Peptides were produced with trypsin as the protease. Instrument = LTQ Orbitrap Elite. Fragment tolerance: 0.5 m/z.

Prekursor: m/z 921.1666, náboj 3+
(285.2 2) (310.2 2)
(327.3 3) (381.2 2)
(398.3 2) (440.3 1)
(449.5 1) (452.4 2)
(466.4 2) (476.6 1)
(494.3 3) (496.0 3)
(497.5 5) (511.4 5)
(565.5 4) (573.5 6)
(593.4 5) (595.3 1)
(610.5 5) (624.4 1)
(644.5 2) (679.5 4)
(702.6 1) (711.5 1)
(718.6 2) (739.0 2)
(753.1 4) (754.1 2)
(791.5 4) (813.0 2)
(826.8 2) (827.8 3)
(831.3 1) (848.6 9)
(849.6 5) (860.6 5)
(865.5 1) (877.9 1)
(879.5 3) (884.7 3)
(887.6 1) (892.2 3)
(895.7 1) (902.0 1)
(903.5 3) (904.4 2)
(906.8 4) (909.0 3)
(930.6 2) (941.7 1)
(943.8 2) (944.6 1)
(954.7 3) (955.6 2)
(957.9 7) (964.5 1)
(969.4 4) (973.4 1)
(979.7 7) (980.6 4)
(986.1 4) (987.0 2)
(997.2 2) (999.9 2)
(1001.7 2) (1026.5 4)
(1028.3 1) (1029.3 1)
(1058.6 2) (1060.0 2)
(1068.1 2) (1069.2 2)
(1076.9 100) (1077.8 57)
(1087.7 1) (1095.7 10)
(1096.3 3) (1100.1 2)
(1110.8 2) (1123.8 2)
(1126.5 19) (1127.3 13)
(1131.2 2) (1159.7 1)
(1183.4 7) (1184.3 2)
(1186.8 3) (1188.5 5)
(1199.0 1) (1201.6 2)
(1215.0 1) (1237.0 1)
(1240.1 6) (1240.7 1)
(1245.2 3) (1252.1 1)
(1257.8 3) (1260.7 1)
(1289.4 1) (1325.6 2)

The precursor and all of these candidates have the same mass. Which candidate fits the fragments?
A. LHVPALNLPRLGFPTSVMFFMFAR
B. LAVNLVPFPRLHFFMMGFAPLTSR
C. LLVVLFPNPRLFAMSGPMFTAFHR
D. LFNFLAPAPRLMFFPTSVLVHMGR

Candidate B, LAVNLVPFPRLHFFMMGFAPLTSR. Matches among the b and y ions: 4 for A, 26 for B, 3 for C and 10 for D.

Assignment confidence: confident
Annotation:
| m/z | ion |
|---|---|
| 494.3 | b5-NH3 |
| 511.4 | b5 |
| 573.5 | y5 |
| 593.4 | b6-NH3 |
| 610.5 | b6 |
| 753.1 | b13 2+ |
| 791.5 | y7 |
| 848.6 | y8 |
| 849.6 | y8 isotope |
| 892.2 | b15 2+ |
| 954.7 | y16 2+ |
| 979.7 | y9 |
| 980.6 | y9 isotope |
| 986.1 | b17 2+ |
| 1076.9 | y18 2+ |
| 1126.5 | y19 2+ |
| 1257.8 | y11 |